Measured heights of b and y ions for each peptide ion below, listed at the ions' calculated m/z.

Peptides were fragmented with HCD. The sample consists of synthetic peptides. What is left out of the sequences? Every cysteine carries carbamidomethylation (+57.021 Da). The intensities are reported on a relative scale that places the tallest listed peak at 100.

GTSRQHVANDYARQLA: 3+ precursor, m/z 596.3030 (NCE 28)
159.0764 2 b2
334.1672 66 b6++
383.7014 100 b7++
419.2199 53 b8++
476.2414 15 b9++
511.2567 1 y9++
530.2681 4 b5
533.7549 31 b10++
558.3358 4 y5
560.7909 4 y10++
615.2865 2 b11++
629.3204 2 y11++
667.3270 51 b6
693.3497 5 y12++
721.3992 23 y6
766.3954 3 b7
814.9162 9 y14++
836.4261 10 y7
837.4326 5 b8
849.4269 12 b15++
950.4690 33 y8
951.4755 11 b9
1021.5061 53 y9
1066.5024 1 b10
1120.5746 5 y10

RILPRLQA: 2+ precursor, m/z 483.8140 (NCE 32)
218.1135 15 y2
270.1924 6 b2
318.7188 53 b5++
331.1976 9 y3
375.2609 9 b6++
383.2765 82 b3
439.2902 39 b7++
480.3293 6 b4
584.3515 74 y5
697.4355 83 y6
749.5145 10 b6
810.5196 100 y7

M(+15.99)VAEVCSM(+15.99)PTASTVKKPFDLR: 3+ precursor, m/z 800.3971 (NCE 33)
175.1190 15 y1
247.1111 51 b2
288.2030 100 y2
318.1482 39 b3
447.1908 19 b4
647.3511 53 y5
730.4170 35 y13++
775.4461 23 y6
903.5411 22 y7
927.4661 13 y16++
977.0002 4 y17++
1002.6095 6 y8
1041.5216 5 y18++
1077.0402 4 y19++
1103.6571 8 y9
1190.6892 13 y10
1261.7263 10 y11
1362.7739 7 y12
1459.8268 30 y13

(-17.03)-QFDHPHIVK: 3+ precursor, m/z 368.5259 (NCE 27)
147.1128 71 y1
246.1812 38 y2
248.6657 14 y4++
259.1077 24 b2
297.1921 100 y5++
359.2653 25 y3
365.7216 53 y6++
373.1562 31 b6++
423.2350 45 y7++
429.6983 18 b7++
479.2325 11 b8++
496.3242 22 y4
496.7693 7 y8++
511.1936 33 b4
593.3770 56 y5
745.3052 70 b6
858.3893 11 b7

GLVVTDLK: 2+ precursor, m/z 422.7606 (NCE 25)
147.1128 3 y1
171.1128 41 b2
260.1969 19 y2
270.1812 21 b3
337.7078 17 y6++
369.2496 2 b4
375.2238 4 y3
476.2715 41 y4
575.3399 86 y5
674.4083 100 y6